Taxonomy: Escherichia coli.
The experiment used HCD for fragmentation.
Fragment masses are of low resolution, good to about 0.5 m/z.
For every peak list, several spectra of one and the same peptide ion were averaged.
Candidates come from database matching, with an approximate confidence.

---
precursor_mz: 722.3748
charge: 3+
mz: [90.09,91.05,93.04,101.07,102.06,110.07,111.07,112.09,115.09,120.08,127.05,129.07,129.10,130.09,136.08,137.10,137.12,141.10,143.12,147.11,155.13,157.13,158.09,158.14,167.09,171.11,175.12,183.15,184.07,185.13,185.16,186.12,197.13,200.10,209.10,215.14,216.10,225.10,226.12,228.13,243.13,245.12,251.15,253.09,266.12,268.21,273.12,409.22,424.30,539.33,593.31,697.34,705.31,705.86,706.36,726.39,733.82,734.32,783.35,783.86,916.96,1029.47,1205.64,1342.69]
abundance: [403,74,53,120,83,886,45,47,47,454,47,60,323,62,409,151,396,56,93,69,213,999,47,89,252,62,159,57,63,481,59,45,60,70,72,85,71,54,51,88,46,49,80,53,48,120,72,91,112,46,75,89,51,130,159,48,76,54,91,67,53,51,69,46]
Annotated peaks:
147.11  y1
185.13  b2
129.10  y1-18
167.09  b2-18
157.13  a2
120.08  immonium F
Interpretation: AIVGSGAFAH[Carbamidomethyl]SSGIH[Carbamidomethyl]QDGVLK (confidence 40%) / AIVGSGAFAHSSGIH[Carbamidomethyl]QD[Carbamidomethyl]GVLK (confidence 10%) / AIVGSGAFAH[Carbamidomethyl]SSGIHQD[Carbamidomethyl]GVLK (confidence 10%)
The doubt is over which residue is modified.